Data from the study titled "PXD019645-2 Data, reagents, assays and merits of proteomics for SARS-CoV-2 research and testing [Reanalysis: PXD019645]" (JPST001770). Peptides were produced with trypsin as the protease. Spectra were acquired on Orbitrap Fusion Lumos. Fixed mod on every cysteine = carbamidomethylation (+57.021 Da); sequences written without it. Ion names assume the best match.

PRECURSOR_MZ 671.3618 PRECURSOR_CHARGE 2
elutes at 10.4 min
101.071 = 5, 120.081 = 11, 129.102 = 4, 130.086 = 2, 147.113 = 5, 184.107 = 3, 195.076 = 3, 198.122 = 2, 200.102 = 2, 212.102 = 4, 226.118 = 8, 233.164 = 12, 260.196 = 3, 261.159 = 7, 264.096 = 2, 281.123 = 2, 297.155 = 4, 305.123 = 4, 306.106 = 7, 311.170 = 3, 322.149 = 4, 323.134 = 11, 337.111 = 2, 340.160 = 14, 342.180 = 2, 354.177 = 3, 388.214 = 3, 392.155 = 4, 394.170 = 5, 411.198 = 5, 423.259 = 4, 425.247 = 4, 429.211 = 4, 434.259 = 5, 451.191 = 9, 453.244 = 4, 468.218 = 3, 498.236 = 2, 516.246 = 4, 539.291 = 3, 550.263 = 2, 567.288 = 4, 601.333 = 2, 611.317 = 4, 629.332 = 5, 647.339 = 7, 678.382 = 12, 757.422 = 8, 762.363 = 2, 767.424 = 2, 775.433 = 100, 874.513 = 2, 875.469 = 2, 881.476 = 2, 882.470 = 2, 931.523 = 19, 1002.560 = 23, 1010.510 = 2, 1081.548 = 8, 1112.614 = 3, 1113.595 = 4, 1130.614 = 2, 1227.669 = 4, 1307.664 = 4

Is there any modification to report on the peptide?
No reportable modification.

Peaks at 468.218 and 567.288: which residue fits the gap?
Subtraction gives 99.070, which matches the residue mass of valine (V) (99.068).

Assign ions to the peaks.
147.113 (y1+) | 260.196 (y2+) | 434.259 (y4+) | 678.382 (y6+) | 775.433 (y7+) | 931.523 (y9+) | 1002.560 (y10+) | 1130.614 (y11+) | 1227.669 (y12+) | 212.102 (b2+) | 340.160 (b3+) | 411.198 (b4+) | 468.218 (b5+) | 567.288 (b6+) | 129.102 (y1-H2O+) | 130.086 (y1-NH3+) | 757.422 (y7-H2O+) | 1112.614 (y11-H2O+) | 1113.595 (y11-NH3+) | 195.076 (b2-NH3+) | 322.149 (b3-H2O+) | 323.134 (b3-NH3+) | 394.170 (b4-NH3+) | 451.191 (b5-NH3+) | 550.263 (b6-NH3+) | 184.107 (a2+) | 539.291 (a6+) | 198.122 (internal PQ-CO) | 200.102 (internal QA) | 226.118 (internal PQ) | 297.155 (internal PQA) | 342.180 (internal PPF) | 354.177 (internal PQAG) | 429.211 (internal PPFS) | 453.244 (internal PQAGV) | 516.246 (internal PPFSS) | 629.332 (internal PPFSSL) | 101.071 (imm Q) | 120.081 (imm F)

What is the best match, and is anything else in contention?
1) NPQAGVPPFSSLK | 99%

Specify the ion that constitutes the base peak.
The peak at m/z 775.433 is the ion y7+, which here means the last 7 residues (PPFSSLK), charge 1+.

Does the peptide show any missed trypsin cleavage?
No, none.